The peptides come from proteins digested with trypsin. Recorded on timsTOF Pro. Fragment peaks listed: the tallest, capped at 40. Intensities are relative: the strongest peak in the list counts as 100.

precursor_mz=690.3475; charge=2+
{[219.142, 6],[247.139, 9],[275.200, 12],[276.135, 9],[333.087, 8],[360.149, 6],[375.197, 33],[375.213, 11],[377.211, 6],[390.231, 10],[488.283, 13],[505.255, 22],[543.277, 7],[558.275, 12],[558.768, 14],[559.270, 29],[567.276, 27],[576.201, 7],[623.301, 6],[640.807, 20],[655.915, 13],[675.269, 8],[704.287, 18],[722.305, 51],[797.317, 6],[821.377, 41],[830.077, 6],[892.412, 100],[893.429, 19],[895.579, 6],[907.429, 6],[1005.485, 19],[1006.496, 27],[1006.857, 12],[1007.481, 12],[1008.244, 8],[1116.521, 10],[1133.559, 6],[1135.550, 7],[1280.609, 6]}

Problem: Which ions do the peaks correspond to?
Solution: 275.200 -> y2 +KK, 390.231 -> y3 +D, 505.255 -> y4 +D, 722.305 -> y6 +GC[+57.0215], 821.377 -> y7 +V, 892.412 -> y8 +A, 1005.485 -> y9 +I, 1133.559 -> y10 +Q, 567.276 -> y10^2, 1280.609 -> y11 +F, 640.807 -> y11^2, 247.139 -> b2 +VF, 375.197 -> b3 +Q, 488.283 -> b4 +I, 704.287 -> y6-H2O, 1116.521 -> y10-NH3, 558.275 -> y10-H2O^2, 558.768 -> y10-NH3^2

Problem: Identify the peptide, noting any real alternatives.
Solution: VFQIAVGC[+57.0215]DDKK
Match probability: 0.99